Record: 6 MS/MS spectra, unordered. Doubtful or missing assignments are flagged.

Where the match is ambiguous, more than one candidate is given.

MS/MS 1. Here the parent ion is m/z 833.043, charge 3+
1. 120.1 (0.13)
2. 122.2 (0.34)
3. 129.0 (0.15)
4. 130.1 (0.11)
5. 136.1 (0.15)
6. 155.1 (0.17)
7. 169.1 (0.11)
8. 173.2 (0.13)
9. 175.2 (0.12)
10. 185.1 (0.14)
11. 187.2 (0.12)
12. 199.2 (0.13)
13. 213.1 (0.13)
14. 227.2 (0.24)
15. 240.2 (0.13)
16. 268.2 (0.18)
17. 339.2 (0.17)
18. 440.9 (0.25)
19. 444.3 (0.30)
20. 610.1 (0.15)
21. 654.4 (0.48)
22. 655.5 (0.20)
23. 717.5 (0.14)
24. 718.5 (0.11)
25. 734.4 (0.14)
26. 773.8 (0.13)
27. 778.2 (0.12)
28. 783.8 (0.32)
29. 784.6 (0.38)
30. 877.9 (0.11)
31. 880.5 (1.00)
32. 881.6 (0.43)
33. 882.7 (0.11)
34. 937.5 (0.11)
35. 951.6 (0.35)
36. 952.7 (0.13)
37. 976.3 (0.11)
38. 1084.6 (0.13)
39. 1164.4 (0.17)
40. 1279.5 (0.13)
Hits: no reliable match
Neutral mass: 2496.107 Da

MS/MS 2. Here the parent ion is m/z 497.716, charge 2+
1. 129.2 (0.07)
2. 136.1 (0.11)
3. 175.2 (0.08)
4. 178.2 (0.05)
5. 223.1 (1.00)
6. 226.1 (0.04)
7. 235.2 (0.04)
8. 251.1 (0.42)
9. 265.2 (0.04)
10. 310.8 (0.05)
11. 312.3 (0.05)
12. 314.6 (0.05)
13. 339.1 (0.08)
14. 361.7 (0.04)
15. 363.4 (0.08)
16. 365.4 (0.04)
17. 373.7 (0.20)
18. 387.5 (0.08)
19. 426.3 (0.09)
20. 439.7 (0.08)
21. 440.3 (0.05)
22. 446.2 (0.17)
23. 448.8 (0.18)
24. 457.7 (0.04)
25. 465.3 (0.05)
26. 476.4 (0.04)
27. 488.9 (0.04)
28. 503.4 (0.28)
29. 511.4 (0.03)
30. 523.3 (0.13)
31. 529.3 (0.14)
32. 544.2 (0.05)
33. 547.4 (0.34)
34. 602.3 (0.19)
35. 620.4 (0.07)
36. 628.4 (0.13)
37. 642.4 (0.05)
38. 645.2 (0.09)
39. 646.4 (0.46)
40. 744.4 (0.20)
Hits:
1) SYVTT[Phospho]STR | likely
2) SYVTTST[Phospho]R | unlikely
3) SYVTTS[Phospho]TR | unlikely
The peaks do not settle the modification site.
From protein: Vimentin (VIM, P08670)
Protein's organism: Homo sapiens
Neutral mass: 993.417 Da
Peak identities under the best match:
1. 129.2 (0.07) <unknown>
2. 136.1 (0.11) <Imm-Y>
3. 175.2 (0.08) <y1>
4. 178.2 (0.05) <unknown>
5. 223.1 (1.00) <a2>
6. 226.1 (0.04) <unknown>
7. 235.2 (0.04) <unknown>
8. 251.1 (0.42) <b2>
9. 265.2 (0.04) <unknown>
10. 310.8 (0.05) <unknown>
11. 312.3 (0.05) <unknown>
12. 314.6 (0.05) <unknown>
13. 339.1 (0.08) <unknown>
14. 361.7 (0.04) <unknown>
15. 363.4 (0.08) <y3>
16. 365.4 (0.04) <unknown>
17. 373.7 (0.20) <unknown>
18. 387.5 (0.08) <unknown>
19. 426.3 (0.09) <unknown>
20. 439.7 (0.08) <unknown>
21. 440.3 (0.05) <unknown>
22. 446.2 (0.17) <y4-H3PO4>
23. 448.8 (0.18) <precursor-H3PO4(2+)>
24. 457.7 (0.04) <unknown>
25. 465.3 (0.05) <unknown>
26. 476.4 (0.04) <unknown>
27. 488.9 (0.04) <precursor-H2O(2+)>
28. 503.4 (0.28) <unknown>
29. 511.4 (0.03) <unknown>
30. 523.3 (0.13) <unknown>
31. 529.3 (0.14) <unknown>
32. 544.2 (0.05) <y4>
33. 547.4 (0.34) <y5-H3PO4>
34. 602.3 (0.19) <unknown>
35. 620.4 (0.07) <unknown>
36. 628.4 (0.13) <unknown>
37. 642.4 (0.05) <unknown>
38. 645.2 (0.09) <y5>
39. 646.4 (0.46) <y6-H3PO4>
40. 744.4 (0.20) <y6>

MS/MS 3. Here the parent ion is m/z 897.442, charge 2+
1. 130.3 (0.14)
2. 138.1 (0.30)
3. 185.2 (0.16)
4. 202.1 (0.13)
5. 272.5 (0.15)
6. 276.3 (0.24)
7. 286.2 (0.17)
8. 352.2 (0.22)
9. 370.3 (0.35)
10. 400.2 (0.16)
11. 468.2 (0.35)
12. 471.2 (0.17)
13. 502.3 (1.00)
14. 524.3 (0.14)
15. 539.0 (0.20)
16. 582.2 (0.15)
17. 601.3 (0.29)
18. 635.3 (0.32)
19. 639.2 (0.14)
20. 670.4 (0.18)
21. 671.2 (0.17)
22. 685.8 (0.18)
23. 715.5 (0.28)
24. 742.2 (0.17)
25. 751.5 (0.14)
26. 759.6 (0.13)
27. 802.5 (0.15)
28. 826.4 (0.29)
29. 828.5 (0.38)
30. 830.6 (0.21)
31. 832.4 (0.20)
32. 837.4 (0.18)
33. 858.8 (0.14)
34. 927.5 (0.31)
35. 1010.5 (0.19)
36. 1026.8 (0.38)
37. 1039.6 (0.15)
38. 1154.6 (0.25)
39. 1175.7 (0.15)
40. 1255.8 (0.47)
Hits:
1) ST[Phospho]QAATQVVLNVPETR | possible
2) S[Phospho]TQAATQVVLNVPETR | possible
The peaks do not settle the modification site.
From protein: Mitochondrial-processing peptidase subunit beta (PMPCB, O75439)
Protein's organism: Homo sapiens
Neutral mass: 1792.869 Da
Peak identities under the best match:
1. 130.3 (0.14) <unknown>
2. 138.1 (0.30) <unknown>
3. 185.2 (0.16) <unknown>
4. 202.1 (0.13) <unknown>
5. 272.5 (0.15) <unknown>
6. 276.3 (0.24) <y2>
7. 286.2 (0.17) <unknown>
8. 352.2 (0.22) <unknown>
9. 370.3 (0.35) <b4-H3PO4>
10. 400.2 (0.16) <unknown>
11. 468.2 (0.35) <b4>
12. 471.2 (0.17) <unknown>
13. 502.3 (1.00) <y4>
14. 524.3 (0.14) <unknown>
15. 539.0 (0.20) <b5>
16. 582.2 (0.15) <unknown>
17. 601.3 (0.29) <y5>
18. 635.3 (0.32) <unknown>
19. 639.2 (0.14) <unknown>
20. 670.4 (0.18) <b7-H3PO4>
21. 671.2 (0.17) <unknown>
22. 685.8 (0.18) <unknown>
23. 715.5 (0.28) <y6>
24. 742.2 (0.17) <unknown>
25. 751.5 (0.14) <unknown>
26. 759.6 (0.13) <unknown>
27. 802.5 (0.15) <unknown>
28. 826.4 (0.29) <unknown>
29. 828.5 (0.38) <y7>
30. 830.6 (0.21) <unknown>
31. 832.4 (0.20) <unknown>
32. 837.4 (0.18) <unknown>
33. 858.8 (0.14) <unknown>
34. 927.5 (0.31) <y8>
35. 1010.5 (0.19) <unknown>
36. 1026.8 (0.38) <y9>
37. 1039.6 (0.15) <unknown>
38. 1154.6 (0.25) <y10>
39. 1175.7 (0.15) <b11-H2O>
40. 1255.8 (0.47) <y11>

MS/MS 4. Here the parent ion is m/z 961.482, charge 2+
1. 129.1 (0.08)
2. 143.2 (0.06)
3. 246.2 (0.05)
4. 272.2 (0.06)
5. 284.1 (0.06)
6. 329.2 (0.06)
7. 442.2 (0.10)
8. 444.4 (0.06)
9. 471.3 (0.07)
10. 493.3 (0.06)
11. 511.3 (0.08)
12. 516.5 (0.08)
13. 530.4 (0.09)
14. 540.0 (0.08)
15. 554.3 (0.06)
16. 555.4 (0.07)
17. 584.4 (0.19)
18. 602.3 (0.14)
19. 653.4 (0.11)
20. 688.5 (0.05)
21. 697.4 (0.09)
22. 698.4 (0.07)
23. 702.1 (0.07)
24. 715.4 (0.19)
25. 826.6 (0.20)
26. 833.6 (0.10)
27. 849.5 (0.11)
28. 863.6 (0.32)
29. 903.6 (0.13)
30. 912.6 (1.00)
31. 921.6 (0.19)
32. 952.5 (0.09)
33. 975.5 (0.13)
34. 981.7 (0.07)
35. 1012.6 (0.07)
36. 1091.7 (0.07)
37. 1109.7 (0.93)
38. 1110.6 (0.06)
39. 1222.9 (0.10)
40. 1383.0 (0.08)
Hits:
1) SAS[Phospho]TLC[Carbamidomethyl]LPSVGAARPQVK | possible
2) SAST[Phospho]LC[Carbamidomethyl]LPSVGAARPQVK | unlikely
3) S[Phospho]ASTLC[Carbamidomethyl]LPSVGAARPQVK | unlikely
The peaks do not settle the modification site.
Neutral mass: 1920.949 Da
Peak identities under the best match:
1. 129.1 (0.08) <y1-H2O>
2. 143.2 (0.06) <unknown>
3. 246.2 (0.05) <y2>
4. 272.2 (0.06) <unknown>
5. 284.1 (0.06) <unknown>
6. 329.2 (0.06) <b4-H3PO4>
7. 442.2 (0.10) <b5-H3PO4>
8. 444.4 (0.06) <unknown>
9. 471.3 (0.07) <y4>
10. 493.3 (0.06) <unknown>
11. 511.3 (0.08) <unknown>
12. 516.5 (0.08) <unknown>
13. 530.4 (0.09) <unknown>
14. 540.0 (0.08) <unknown>
15. 554.3 (0.06) <unknown>
16. 555.4 (0.07) <y11(2+)>
17. 584.4 (0.19) <unknown>
18. 602.3 (0.14) <b6-H3PO4>
19. 653.4 (0.11) <unknown>
20. 688.5 (0.05) <unknown>
21. 697.4 (0.09) <unknown>
22. 698.4 (0.07) <unknown>
23. 702.1 (0.07) <unknown>
24. 715.4 (0.19) <b7-H3PO4>
25. 826.6 (0.20) <y8>
26. 833.6 (0.10) <y16-H3PO4(2+)>
27. 849.5 (0.11) <unknown>
28. 863.6 (0.32) <unknown>
29. 903.6 (0.13) <unknown>
30. 912.6 (1.00) <precursor-H3PO4(2+)>
31. 921.6 (0.19) <unknown>
32. 952.5 (0.09) <precursor-H2O(2+)>
33. 975.5 (0.13) <unknown>
34. 981.7 (0.07) <unknown>
35. 1012.6 (0.07) <y10>
36. 1091.7 (0.07) <y11-H2O>
37. 1109.7 (0.93) <y11>
38. 1110.6 (0.06) <y11 iso1>
39. 1222.9 (0.10) <y12>
40. 1383.0 (0.08) <y13>

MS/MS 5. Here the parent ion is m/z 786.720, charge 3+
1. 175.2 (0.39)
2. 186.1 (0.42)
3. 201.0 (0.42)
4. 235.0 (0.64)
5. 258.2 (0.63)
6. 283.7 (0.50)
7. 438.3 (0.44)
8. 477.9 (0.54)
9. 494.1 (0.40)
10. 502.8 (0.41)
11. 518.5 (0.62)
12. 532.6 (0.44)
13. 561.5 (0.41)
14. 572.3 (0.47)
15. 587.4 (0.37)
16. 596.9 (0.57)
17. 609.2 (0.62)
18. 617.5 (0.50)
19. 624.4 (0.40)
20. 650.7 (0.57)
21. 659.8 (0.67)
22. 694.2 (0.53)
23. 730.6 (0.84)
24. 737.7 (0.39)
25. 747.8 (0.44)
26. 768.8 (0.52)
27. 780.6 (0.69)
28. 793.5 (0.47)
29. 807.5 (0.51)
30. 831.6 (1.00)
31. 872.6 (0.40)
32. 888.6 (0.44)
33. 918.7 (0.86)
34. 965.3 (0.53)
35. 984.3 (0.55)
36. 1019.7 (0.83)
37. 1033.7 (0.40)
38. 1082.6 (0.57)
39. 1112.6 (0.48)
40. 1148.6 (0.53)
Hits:
1) KS[Phospho]SLLSEEQQETSTLVETIR | possible
2) KSS[Phospho]LLSEEQQETSTLVETIR | possible
3) KSSLLS[Phospho]EEQQETSTLVETIR | unlikely
The peaks do not settle the modification site.
From protein: DENN domain-containing protein 4C (DENND4C, Q5VZ89)
Protein's organism: Homo sapiens
Neutral mass: 2357.138 Da
Peak identities under the best match:
1. 175.2 (0.39) <y1>
2. 186.1 (0.42) <unknown>
3. 201.0 (0.42) <unknown>
4. 235.0 (0.64) <unknown>
5. 258.2 (0.63) <unknown>
6. 283.7 (0.50) <unknown>
7. 438.3 (0.44) <unknown>
8. 477.9 (0.54) <b8(2+)>
9. 494.1 (0.40) <unknown>
10. 502.8 (0.41) <unknown>
11. 518.5 (0.62) <y4>
12. 532.6 (0.44) <unknown>
13. 561.5 (0.41) <unknown>
14. 572.3 (0.47) <unknown>
15. 587.4 (0.37) <unknown>
16. 596.9 (0.57) <unknown>
17. 609.2 (0.62) <unknown>
18. 617.5 (0.50) <y5>
19. 624.4 (0.40) <unknown>
20. 650.7 (0.57) <unknown>
21. 659.8 (0.67) <unknown>
22. 694.2 (0.53) <unknown>
23. 730.6 (0.84) <y6>
24. 737.7 (0.39) <unknown>
25. 747.8 (0.44) <unknown>
26. 768.8 (0.52) <unknown>
27. 780.6 (0.69) <unknown>
28. 793.5 (0.47) <unknown>
29. 807.5 (0.51) <b7-H2O>
30. 831.6 (1.00) <y7>
31. 872.6 (0.40) <unknown>
32. 888.6 (0.44) <unknown>
33. 918.7 (0.86) <y8>
34. 965.3 (0.53) <unknown>
35. 984.3 (0.55) <unknown>
36. 1019.7 (0.83) <y9>
37. 1033.7 (0.40) <unknown>
38. 1082.6 (0.57) <b9>
39. 1112.6 (0.48) <b10-H3PO4>
40. 1148.6 (0.53) <y10>

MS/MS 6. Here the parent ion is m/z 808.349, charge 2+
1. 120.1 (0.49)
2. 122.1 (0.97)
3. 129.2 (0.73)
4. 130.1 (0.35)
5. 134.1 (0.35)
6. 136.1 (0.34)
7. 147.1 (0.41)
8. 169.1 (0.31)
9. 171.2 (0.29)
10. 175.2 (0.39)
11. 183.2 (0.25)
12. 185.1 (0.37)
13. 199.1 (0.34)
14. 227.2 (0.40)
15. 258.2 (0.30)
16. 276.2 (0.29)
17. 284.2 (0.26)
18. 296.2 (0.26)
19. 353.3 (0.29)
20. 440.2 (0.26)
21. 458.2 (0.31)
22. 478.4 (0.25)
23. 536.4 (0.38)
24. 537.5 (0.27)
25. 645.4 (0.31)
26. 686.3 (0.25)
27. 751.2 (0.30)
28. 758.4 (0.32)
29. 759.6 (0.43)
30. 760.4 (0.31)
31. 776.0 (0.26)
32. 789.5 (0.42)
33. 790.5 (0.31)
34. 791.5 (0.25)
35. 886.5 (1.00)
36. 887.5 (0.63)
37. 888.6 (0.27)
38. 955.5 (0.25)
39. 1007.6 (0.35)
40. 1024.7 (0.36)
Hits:
1) EDSGSSS[Phospho]PPGVFLEK | probable
2) EDSGS[Phospho]SSPPGVFLEK | unlikely
The peaks do not settle the modification site.
From protein: Rho GTPase-activating protein 39 (ARHGAP39, Q9C0H5)
Protein's organism: Homo sapiens
Neutral mass: 1614.683 Da
Peak identities under the best match:
1. 120.1 (0.49) <Imm-F>
2. 122.1 (0.97) <unknown>
3. 129.2 (0.73) <y1-H2O>
4. 130.1 (0.35) <unknown>
5. 134.1 (0.35) <unknown>
6. 136.1 (0.34) <unknown>
7. 147.1 (0.41) <y1>
8. 169.1 (0.31) <unknown>
9. 171.2 (0.29) <unknown>
10. 175.2 (0.39) <unknown>
11. 183.2 (0.25) <unknown>
12. 185.1 (0.37) <unknown>
13. 199.1 (0.34) <unknown>
14. 227.2 (0.40) <b2-H2O>
15. 258.2 (0.30) <y2-H2O>
16. 276.2 (0.29) <y2>
17. 284.2 (0.26) <unknown>
18. 296.2 (0.26) <unknown>
19. 353.3 (0.29) <unknown>
20. 440.2 (0.26) <unknown>
21. 458.2 (0.31) <b5-H2O>
22. 478.4 (0.25) <y9-H3PO4(2+)>
23. 536.4 (0.38) <y4>
24. 537.5 (0.27) <unknown>
25. 645.4 (0.31) <unknown>
26. 686.3 (0.25) <y13(2+)>
27. 751.2 (0.30) <unknown>
28. 758.4 (0.32) <unknown>
29. 759.6 (0.43) <precursor-H3PO4(2+)>
30. 760.4 (0.31) <unknown>
31. 776.0 (0.26) <unknown>
32. 789.5 (0.42) <y7>
33. 790.5 (0.31) <unknown>
34. 791.5 (0.25) <unknown>
35. 886.5 (1.00) <y8>
36. 887.5 (0.63) <y8 iso1>
37. 888.6 (0.27) <unknown>
38. 955.5 (0.25) <y9-H3PO4>
39. 1007.6 (0.35) <unknown>
40. 1024.7 (0.36) <unknown>

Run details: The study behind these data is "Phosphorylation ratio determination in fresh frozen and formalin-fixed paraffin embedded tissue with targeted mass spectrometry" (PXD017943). Organism of origin: Homo sapiens. Instrument used: Orbitrap Fusion Lumos. Fragment m/z values are accurate only to about 0.5.